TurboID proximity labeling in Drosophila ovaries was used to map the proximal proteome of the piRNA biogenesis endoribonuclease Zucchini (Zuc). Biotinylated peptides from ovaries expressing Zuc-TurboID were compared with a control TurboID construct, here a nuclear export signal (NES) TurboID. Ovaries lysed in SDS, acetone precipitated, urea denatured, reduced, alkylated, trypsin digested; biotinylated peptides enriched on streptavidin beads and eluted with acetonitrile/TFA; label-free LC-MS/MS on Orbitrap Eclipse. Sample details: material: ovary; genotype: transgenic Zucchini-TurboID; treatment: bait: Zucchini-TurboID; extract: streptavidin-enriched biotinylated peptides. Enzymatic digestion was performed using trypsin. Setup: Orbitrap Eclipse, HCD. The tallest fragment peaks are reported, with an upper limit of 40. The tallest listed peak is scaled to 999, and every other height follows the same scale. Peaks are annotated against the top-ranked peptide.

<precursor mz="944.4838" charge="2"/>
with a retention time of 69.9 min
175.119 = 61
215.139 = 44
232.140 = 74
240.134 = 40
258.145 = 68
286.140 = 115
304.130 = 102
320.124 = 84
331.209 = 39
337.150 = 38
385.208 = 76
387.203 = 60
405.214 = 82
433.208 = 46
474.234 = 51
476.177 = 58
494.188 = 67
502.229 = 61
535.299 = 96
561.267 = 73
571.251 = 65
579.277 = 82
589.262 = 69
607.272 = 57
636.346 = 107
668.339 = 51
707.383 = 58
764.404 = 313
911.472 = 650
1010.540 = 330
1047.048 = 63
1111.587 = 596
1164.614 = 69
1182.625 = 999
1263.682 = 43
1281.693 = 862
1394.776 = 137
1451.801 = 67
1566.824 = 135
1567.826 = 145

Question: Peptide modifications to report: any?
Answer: Yes, as follows: deamidation on N4.

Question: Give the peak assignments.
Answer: 175.119 y1 +R, 232.140 y2 +G, 331.209 y3 +V, 535.299 y5 +GF, 636.346 y6 +T, 707.383 y7 +A, 764.404 y8 +G, 911.472 y9 +F, 1010.540 y10 +V, 1111.587 y11 +T, 1182.625 y12 +A, 1281.693 y13 +V, 1394.776 y14 +I, 1451.801 y15 +G, 1566.824 y16 +N(+0.98), 494.188 b5, 607.272 b6 +I, 1164.614 y12-H2O, 1263.682 y13-H2O, 304.130 b3-H2O, 476.177 b5-H2O, 589.262 b6-H2O, 579.277 a6, 286.140 internal N(+0.98)GI, 320.124 internal FN(+0.98)G, 385.208 internal N(+0.98)GIV, 405.214 internal TVFG, 433.208 internal FN(+0.98)GI, 1567.826 y16 isotope

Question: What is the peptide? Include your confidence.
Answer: SSFN(+0.98)GIVATVFGATGFVGR
Confidence: very high, 99%

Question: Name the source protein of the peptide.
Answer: NADH dehydrogenase [ubiquinone] 1 alpha subcomplex subunit 9, mitochondrial (CG6020-RA, A0A024E3A5), residues 59 to 77 (other genes whose proteins hold it: 1).